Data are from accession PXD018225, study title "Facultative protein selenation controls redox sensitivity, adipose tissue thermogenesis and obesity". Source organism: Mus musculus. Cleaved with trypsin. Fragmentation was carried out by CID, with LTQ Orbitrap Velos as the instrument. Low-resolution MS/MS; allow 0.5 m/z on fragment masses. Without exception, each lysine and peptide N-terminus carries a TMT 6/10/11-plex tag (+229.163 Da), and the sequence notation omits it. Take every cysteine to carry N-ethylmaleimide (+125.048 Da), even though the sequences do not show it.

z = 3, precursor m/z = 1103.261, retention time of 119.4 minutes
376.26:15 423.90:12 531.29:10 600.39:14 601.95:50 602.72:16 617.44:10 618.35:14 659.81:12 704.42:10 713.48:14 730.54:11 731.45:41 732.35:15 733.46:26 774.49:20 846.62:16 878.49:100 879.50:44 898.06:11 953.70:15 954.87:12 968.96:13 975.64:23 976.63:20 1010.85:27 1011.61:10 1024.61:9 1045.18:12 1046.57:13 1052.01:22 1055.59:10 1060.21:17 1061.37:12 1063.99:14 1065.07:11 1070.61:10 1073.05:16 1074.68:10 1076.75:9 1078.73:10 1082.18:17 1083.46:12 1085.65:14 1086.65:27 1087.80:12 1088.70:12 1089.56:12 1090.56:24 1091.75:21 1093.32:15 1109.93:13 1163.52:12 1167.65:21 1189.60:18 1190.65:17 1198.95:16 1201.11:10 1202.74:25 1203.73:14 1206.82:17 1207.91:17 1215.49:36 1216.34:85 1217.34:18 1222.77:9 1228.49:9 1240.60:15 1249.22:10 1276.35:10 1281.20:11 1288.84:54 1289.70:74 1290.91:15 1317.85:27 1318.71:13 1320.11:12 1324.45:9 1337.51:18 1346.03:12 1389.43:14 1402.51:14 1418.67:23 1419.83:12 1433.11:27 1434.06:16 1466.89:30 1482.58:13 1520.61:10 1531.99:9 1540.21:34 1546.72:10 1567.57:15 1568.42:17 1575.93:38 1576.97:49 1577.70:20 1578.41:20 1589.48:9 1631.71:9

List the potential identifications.
- DVSSLFPDVVNCMQTDNLELKK (confidence 99%)

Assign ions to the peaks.
376.26 y1
531.29 b3
601.95 y6(2+)
618.35 b4
731.45 b5
732.35 b5 isotope
733.46 y2
846.62 y3
878.49 b6
879.50 b6 isotope
953.70 y11(2+)
975.64 y4
1060.21 y13(2+)
1088.70 y5
1090.56 b8
1189.60 b9
1202.74 y6
1203.73 y6 isotope
1215.49 y16(2+)
1222.77 b19-H2O(2+)
1317.85 y7
1318.71 y7 isotope
1389.43 y19(2+)
1466.89 b21(2+)
1482.58 y21(2+)

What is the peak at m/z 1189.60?
mz=1189.60; ion=b9; description=the first 9 residues (DVSSLFPDV), charge 1+

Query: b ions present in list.
b3, b4, b5, b6, b8, b9 and b21.

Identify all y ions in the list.
y1, y2, y3, y4, y5, y6, y7, y11, y13, y16, y19 and y21.